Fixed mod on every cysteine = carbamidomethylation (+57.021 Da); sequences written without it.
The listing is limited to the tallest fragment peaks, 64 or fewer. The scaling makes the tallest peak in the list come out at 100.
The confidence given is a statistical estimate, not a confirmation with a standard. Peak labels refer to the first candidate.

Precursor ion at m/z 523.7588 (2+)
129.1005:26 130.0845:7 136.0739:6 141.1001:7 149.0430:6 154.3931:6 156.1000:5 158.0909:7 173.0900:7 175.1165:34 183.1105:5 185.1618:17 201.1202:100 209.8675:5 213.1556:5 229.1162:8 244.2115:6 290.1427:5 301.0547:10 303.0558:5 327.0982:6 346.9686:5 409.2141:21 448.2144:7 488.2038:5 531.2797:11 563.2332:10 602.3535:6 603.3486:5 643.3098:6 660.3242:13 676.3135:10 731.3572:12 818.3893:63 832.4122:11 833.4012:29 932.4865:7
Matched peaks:
175.12 → y1
290.14 → y2
531.28 → y4
660.32 → y5
731.36 → y6
818.39 → y7
229.12 → b2
158.09 → y1-NH3
201.12 → a2
Plausible peptides:
1. DISAEQIDR	almost certain, 99%
Molecular formula: C42H71N13O18
Monoisotopic mass: 1045.5040 Da
Mass error: -0.9 ppm
Bond coverage: 6 of 8
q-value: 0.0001
Order taken from the database: D1-I2, Q6-I7

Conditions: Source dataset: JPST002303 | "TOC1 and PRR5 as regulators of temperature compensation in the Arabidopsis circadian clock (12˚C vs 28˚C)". Sample organism: Arabidopsis thaliana. The peptides come from proteins digested with trypsin. Acquisition details: instrument Orbitrap Exploris 480, fragmentation HCD.